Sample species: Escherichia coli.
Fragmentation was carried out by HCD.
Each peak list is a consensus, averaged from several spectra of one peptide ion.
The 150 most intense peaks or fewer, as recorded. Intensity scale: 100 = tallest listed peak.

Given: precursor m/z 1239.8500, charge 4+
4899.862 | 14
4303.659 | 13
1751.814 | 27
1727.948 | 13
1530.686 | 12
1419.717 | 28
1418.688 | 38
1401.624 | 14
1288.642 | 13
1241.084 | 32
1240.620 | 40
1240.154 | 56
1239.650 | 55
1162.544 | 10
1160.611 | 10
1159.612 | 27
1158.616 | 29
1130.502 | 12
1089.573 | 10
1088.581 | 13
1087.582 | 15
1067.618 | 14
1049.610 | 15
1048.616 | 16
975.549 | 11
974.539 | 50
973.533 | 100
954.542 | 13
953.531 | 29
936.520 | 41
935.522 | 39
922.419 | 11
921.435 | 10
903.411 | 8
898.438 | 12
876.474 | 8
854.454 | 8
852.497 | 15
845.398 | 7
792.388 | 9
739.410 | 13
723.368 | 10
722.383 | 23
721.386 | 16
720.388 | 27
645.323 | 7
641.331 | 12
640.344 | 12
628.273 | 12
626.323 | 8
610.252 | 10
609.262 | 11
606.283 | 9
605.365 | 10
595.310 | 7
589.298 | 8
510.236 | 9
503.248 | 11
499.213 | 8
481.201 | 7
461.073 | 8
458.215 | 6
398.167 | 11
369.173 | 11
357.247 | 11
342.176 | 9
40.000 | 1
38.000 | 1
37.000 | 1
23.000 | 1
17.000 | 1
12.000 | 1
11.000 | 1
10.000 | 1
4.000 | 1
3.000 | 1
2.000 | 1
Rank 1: LVGQNQVITIPEGNTQPLEYFAAEYQMGLSN[+0.9840]MMEANPGVDTFLPK (confidence 75%); LVGQNQVITIPEGN[+0.9840]TQPLEYFAAEYQMGLSNMMEANPGVDTFLPK (confidence 10%)
The peaks do not settle the modification site.
From protein: Probable L,D-transpeptidase YbiS (ybiS, P0AAX8)
Protein positions: 36-80
Protein's organism: Escherichia coli
Assigned peaks for the leading candidate: internal NQV = 342.18; y_3 = 357.25; internal PGVD = 369.17; internal PEGN = 398.17; internal PEGNT = 499.21; internal PLEY = 503.25; y_5 = 605.37; b_6 = 640.34; y_6 = 720.39; y_6 M+1 = 721.39; b_7-NH3 = 722.38; b_7 = 739.41; b_8 = 852.50; y_8 = 876.47; b_9-H2O = 935.52; b_9-NH3 = 936.52; b_9 = 953.53; b_9 M+1 = 954.54; y_9 = 973.53; y_9 M+1 = 974.54; y_9 M+2 = 975.55; b_10-H2O = 1048.62; b_10-H2O M+1 = 1049.61; y_10 = 1087.58; y_10 M+1 = 1088.58; y_10 M+2 = 1089.57; y_11 = 1158.62; y_11 M+1 = 1159.61; y_11 M+2 = 1160.61; y_13 = 1418.69; y_16 = 1751.81